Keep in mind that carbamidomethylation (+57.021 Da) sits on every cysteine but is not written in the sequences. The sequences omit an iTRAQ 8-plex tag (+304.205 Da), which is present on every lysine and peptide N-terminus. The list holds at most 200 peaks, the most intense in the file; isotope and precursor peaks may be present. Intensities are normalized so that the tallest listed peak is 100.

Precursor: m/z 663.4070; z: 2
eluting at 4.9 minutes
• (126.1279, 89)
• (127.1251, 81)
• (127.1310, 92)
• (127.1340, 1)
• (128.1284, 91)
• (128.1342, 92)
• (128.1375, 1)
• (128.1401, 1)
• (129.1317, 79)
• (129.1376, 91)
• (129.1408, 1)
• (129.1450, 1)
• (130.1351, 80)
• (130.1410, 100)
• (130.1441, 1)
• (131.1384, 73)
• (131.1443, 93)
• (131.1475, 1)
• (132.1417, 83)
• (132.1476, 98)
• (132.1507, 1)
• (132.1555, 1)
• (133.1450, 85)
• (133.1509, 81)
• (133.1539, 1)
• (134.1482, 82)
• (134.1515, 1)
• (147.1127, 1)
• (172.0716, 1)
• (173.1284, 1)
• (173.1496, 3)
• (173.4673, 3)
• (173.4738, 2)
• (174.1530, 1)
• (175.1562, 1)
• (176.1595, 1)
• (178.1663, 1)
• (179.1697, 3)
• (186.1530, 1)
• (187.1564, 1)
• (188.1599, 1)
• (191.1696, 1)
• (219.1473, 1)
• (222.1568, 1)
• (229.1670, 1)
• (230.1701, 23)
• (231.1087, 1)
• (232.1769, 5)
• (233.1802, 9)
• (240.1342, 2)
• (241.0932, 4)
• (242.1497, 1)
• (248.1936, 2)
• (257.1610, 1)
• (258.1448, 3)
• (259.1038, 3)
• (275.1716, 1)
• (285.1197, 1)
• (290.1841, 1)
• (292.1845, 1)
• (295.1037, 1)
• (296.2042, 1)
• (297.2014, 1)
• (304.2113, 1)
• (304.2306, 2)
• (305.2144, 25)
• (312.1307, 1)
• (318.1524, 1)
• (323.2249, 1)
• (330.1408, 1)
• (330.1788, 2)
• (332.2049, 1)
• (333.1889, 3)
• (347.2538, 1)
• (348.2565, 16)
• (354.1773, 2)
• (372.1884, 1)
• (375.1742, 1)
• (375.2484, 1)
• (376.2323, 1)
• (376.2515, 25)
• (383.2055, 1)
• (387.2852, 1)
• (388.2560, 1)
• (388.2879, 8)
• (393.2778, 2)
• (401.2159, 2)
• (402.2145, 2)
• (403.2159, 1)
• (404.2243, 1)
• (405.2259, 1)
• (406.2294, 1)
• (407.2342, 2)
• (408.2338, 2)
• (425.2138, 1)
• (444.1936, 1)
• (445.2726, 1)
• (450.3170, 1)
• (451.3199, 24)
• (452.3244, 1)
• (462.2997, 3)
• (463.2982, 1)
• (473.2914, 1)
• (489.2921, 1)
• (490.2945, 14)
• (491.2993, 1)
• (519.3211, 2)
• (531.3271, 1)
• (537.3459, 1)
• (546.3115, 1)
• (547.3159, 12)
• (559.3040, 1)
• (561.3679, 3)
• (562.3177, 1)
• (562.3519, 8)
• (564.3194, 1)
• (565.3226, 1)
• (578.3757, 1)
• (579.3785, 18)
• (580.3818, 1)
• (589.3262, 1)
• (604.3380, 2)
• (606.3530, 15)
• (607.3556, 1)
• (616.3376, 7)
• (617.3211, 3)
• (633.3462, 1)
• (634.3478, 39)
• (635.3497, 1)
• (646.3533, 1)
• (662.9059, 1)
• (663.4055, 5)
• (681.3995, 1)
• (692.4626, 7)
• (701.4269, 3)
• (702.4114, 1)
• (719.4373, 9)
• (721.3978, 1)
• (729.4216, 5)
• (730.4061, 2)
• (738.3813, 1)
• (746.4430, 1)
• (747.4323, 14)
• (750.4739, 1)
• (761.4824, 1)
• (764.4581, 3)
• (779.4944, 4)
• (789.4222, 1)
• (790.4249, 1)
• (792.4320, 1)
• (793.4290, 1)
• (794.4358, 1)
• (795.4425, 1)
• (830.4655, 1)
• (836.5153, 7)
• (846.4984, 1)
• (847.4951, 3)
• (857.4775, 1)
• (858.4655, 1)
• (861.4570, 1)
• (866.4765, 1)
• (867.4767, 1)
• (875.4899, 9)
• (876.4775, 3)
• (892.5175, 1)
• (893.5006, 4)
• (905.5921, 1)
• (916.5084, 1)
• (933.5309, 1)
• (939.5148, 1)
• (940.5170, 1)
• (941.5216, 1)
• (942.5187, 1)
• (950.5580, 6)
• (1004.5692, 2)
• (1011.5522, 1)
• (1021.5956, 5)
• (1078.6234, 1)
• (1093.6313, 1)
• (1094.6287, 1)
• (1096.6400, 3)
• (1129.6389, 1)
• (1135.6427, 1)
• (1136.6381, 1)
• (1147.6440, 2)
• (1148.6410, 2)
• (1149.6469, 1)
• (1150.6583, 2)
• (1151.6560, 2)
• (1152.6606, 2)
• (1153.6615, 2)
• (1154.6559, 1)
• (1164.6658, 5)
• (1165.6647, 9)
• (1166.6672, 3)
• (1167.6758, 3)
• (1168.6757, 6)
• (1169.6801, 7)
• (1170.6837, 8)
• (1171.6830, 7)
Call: ANGSIQK
Estimated probability: 0.99
Next best: n/a
Modifications: only the fixed ones; Chemical formula: C43[13C]14H100N16[15N]2O17; Theoretical neutral mass: 1324.7924 Da; Error: +5.3 ppm; Share of listed intensity explained: 15%; Observed mass: 1324.799 Da; Order not fixed by the main ion series: none
Peak annotations:
- 634.3478: b4
- 376.2515: b1
- 305.2144: intact tag
- 451.3199: y1
- 579.3785: y2
- 348.2565: a1
- 606.3530: a4
- 747.4323: b5
- 490.2945: b2
- 547.3159: b3
- 875.4899: b6
- 719.4373: a5
- 562.3519: y2-NH3
- 692.4626: y3
- 616.3376: b4-H2O
- 836.5153: y5
- 950.5580: y6
- 729.4216: b5-H2O
- 663.4055: parent 2+
- 779.4944: y4
- 462.2997: a2
- 561.3679: y2-H2O
- 617.3211: b4-NH3
- 847.4951: a6
- 519.3211: a3
- 730.4061: b5-NH3
- 933.5309: y6-NH3
- 858.4655: b6-NH3
- 635.3497: b4 13C
- 607.3556: a4 13C
- 580.3818: y2 13C
- 452.3244: y1 13C
- 761.4824: y4-H2O
- 463.2982: a2 13C
- 491.2993: b2 13C
- 857.4775: b6-H2O

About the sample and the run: This sample is of Saccharomyces cerevisiae origin. Protease: trypsin. Ions fragmented via HCD.